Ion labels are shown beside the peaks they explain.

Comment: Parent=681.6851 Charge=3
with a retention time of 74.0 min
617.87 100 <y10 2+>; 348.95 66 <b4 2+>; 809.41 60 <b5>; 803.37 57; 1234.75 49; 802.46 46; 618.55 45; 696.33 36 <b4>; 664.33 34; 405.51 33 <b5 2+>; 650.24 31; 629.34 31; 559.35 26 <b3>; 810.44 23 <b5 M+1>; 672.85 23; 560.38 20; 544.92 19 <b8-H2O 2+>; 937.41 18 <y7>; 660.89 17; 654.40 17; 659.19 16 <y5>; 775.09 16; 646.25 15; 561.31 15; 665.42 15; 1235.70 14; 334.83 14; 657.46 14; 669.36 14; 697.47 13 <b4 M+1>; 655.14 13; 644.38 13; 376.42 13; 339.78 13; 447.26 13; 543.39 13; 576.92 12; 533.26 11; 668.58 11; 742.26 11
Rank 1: [+229.1629]-ELSHLPSLYDYSAYR
Match probability: 90%
Modifications: a TMT 6/10/11-plex tag on the N-terminus | Formula: C91[13C]4H140N21[15N]O28 | Share of listed intensity explained: 40% | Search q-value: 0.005 | Neutral mass: 2042.033 Da

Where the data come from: The sample derives from Homo sapiens. The proteins were cleaved with trypsin. Spectra were recorded on Orbitrap Fusion Lumos using CID fragmentation. MS2 resolution: low (0.5 m/z tolerance).